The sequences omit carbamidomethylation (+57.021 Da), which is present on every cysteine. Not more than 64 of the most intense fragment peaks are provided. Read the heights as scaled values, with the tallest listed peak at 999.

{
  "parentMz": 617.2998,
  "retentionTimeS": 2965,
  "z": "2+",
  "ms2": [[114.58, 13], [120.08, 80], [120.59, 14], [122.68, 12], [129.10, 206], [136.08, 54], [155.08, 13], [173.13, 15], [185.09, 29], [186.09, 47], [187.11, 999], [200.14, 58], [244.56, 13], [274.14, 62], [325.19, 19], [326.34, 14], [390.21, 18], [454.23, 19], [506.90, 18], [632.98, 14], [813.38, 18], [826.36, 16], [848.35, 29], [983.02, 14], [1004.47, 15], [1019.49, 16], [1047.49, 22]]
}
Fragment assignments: 187.11 is y2 +PA, 274.14 is y3 +S, 200.14 is b2 +AK, 813.38 is b7, 1047.49 is b9 +FS, 1019.49 is a9, 185.09 is int. SP, 325.19 is int. PNL, 454.23 is int. PNLE, 120.08 is immonium F
Best hit: AKPNLECFSPA, probability 0.55

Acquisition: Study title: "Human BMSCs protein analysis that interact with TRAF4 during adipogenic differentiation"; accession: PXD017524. The sample comes from Homo sapiens. The study asks how TRAF4 negatively regulates adipogenesis in human bone marrow mesenchymal stem cells. TRAF4 interaction partners were co-immunoprecipitated from cells cultured in adipogenic medium, separated by SDS-PAGE, and differential bands were identified by LC-MS/MS. The sample: material: bone marrow mesenchymal stem cells; medium: adipogenic medium; treatment: TRAF4 co-immunoprecipitation; extract: TRAF4 pull-down, SDS-PAGE gel bands. enzyme=trypsin. Data acquired on Q Exactive.